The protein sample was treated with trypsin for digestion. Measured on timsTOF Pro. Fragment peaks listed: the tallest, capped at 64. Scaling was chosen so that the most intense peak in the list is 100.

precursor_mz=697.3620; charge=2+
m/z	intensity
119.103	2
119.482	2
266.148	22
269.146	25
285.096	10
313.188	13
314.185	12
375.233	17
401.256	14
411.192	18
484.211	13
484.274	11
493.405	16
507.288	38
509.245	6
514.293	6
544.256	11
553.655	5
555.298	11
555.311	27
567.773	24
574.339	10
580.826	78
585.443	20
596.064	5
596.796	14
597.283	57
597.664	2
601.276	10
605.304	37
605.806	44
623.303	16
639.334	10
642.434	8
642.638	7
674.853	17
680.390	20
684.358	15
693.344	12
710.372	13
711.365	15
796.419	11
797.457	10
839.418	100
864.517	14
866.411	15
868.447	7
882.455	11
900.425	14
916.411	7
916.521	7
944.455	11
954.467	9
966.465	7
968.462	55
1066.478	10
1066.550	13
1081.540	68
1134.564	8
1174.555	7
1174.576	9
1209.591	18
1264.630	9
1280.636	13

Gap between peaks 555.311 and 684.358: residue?
For a gap of 129.047, the match is glutamate (E), with residue mass 129.043.

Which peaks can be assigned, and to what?
313.188 b3; 555.311 b5; 596.796 y10-17(2+); 597.283 y5; 605.304 y10(2+); 605.806 y10(2+) isotope; 684.358 b6; 693.344 y6-17; 710.372 y6; 839.418 y7; 968.462 y8; 1066.550 b10-18; 1081.540 y9; 1209.591 y10; 1280.636 y11

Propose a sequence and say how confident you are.
IAQLEEIEASYK (prob. 99%)

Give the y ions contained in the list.
y5, y6, y7, y8, y9, y10 and y11.

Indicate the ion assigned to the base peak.
That peak, m/z 839.418, is y7: the last 7 residues (EIEASYK), charge 1+.

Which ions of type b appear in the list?
b3, b5 and b6.

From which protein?
BZIP domain-containing protein (DAPK24_015260, A0AAV5R2U6, Pichia kluyveri), residues 201 to 212.